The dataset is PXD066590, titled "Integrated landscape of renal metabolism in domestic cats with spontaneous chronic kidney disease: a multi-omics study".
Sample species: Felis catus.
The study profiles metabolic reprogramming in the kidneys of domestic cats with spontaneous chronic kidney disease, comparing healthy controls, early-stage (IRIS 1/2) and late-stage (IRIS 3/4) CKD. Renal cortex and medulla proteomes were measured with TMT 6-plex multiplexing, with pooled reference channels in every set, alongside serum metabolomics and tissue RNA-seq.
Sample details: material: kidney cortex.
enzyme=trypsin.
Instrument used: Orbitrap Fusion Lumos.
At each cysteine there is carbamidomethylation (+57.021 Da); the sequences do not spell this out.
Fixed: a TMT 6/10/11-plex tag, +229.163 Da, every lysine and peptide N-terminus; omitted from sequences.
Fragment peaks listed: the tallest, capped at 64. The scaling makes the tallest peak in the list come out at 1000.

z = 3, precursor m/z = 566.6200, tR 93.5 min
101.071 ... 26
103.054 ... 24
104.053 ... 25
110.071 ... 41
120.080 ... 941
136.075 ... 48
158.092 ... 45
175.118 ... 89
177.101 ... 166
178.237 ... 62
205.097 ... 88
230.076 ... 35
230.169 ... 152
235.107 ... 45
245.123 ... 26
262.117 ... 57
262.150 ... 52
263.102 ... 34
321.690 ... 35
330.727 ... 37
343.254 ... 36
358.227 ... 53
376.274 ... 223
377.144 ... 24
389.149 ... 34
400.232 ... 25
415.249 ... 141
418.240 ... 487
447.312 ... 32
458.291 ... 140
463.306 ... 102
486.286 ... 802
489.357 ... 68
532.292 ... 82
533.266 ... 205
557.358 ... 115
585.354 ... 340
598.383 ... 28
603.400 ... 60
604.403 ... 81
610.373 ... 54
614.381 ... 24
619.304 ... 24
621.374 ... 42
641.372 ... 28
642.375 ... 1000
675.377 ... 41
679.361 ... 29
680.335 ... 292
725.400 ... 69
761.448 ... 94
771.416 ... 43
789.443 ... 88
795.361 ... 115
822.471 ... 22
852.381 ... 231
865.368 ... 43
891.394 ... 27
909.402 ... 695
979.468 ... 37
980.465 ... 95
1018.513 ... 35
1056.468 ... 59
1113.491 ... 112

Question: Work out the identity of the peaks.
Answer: 175.118: y1 +R; 262.150: y2 +S; 418.240: y4 +GV; 533.266: y5 +D; 680.335: y6 +F; 795.361: y7 +D; 852.381: y8 +G; 909.402: y9 +G; 1056.468: y10 +F; 1113.491: y11 +G; 358.227: b2 +GA; 415.249: b3 +G; 486.286: b4 +A; 585.354: b5 +V; 642.375: b6 +G; 789.443: b7 +F; 1018.513: b10 +GGD; 158.092: y1-NH3; 245.123: y2-NH3; 400.232: y4-H2O; 891.394: y9-H2O; 458.291: a4; 557.358: a5; 614.381: a6; 761.448: a7; 177.101: internal GF-CO; 205.097: internal GF; 230.076: internal GGD; 235.107: internal DF-CO; 262.117: internal GFG; 263.102: internal DF; 377.144: internal FGGD; 120.080: imm F; 230.169: whole tag

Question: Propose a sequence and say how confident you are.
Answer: GAGAVGFGGDFDGVSR (confidence 99%)

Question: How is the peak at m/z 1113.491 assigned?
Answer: m/z 1113.491 = y11; the last 11 residues (GFGGDFDGVSR), charge 1+.